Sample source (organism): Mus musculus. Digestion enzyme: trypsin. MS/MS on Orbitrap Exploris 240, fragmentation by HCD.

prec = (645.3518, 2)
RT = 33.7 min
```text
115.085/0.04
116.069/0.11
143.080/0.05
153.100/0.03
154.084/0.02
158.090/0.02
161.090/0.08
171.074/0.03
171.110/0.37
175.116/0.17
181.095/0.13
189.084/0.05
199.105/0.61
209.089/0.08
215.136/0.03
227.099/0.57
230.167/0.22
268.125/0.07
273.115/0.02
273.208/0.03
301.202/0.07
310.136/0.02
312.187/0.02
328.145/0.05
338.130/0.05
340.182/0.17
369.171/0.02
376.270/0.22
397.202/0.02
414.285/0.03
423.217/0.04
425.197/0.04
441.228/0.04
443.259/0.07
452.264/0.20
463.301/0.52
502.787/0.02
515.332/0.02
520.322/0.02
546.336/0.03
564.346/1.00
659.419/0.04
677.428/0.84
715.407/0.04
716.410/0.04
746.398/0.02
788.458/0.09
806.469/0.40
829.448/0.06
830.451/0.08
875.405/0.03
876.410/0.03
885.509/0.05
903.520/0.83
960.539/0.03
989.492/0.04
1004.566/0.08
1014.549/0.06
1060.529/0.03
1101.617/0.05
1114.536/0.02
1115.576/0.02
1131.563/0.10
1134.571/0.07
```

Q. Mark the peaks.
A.
376.27	y1
463.30	y2
564.35	y3
677.43	y4
806.47	y5
903.52	y6
452.26	y6 2+
1004.57	y7
502.79	y7 2+
1101.62	y8
189.08	b2
546.34	y3-H2O
659.42	y4-H2O
788.46	y5-H2O
885.51	y6-H2O
443.26	y6-H2O 2+
171.07	b2-H2O
268.13	b3-H2O
369.17	b4-H2O
161.09	a2
171.11	int TP-CO
181.10	int TP-H2O
199.11	int TP
209.09	int PE-H2O
215.14	int LT
227.10	int PE
310.14	int TPE-H2O
328.15	int TPE
340.18	int PEL
397.20	int TPTP
425.20	int PTPE
441.23	int TPEL
230.17	whole tag

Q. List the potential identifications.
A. STPTPELTSK[TMT6plex]
How sure: firm, 99%
Lower-ranked matches: none close

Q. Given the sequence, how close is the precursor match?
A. m/z (calc) = 645.3611; error = -14.5 ppm.

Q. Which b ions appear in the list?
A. b2.

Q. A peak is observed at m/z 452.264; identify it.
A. m/z 452.264, ion y6 2+, the last 6 residues (PELTSK), charge 2+.

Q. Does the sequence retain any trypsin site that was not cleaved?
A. None present.